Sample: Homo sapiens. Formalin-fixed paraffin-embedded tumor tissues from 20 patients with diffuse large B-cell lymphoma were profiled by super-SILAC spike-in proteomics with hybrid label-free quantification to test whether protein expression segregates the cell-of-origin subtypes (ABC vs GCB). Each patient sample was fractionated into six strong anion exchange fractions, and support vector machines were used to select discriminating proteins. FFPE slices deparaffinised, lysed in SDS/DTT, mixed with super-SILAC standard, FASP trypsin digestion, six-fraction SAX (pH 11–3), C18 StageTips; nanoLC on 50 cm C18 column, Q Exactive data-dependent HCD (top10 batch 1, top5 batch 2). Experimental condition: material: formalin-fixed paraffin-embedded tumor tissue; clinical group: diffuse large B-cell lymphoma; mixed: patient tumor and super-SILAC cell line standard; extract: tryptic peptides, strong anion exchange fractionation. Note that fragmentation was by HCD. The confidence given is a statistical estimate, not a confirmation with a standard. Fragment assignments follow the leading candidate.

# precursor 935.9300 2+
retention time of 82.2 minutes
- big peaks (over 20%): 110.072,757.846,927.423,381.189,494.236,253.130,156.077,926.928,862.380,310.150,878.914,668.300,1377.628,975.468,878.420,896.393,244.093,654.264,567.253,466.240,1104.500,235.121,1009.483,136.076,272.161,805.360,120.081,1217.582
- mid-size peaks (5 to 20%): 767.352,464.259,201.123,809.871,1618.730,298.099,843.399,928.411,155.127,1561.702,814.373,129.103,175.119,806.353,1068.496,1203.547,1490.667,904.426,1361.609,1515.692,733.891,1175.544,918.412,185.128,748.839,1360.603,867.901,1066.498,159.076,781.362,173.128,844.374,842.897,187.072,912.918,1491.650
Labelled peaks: y1 at 156.077; y2 at 253.130; y3 at 310.150; y4 at 381.189; y6 at 567.253; y7 at 668.300; y8 at 805.360; y9 at 862.380; y10 at 975.468; y11 at 1104.500; y12 at 1217.582; y13 at 1377.628; y14^2+ at 757.846; y16^2+ at 842.897; y17^2+ at 878.420; b2 at 187.072; b3 at 244.093; b5 at 494.236; b6 at 654.264; b7 at 767.352; b8 at 896.393; b9 at 1009.483; b10 at 1066.498; b11 at 1203.547; b14 at 1490.667; b15 at 1561.702; b15^2+ at 781.362; b16 at 1618.730; b16^2+ at 809.871; y2-H2O at 235.121; y9-H2O at 844.374; y14-H2O^2+ at 748.839; a2 at 159.076; a5 at 466.240; precursor-H2O^2+ at 926.928; precursor-NH3^2+ at 927.423; int HC[Carbamidomethyl] at 298.099; Imm-H at 110.072
Proposed sequence: DAGLHC[Carbamidomethyl]LELGHTGEAGPH (secure)
Calculated mass: 1869.8428 Da
Matched intensity: 79%
From protein: Phosphoribosylformylglycinamidine synthase (PFAS, O15067)
Protein positions: 970-987
Species: Homo sapiens
Stretches of unproven order: G13-E14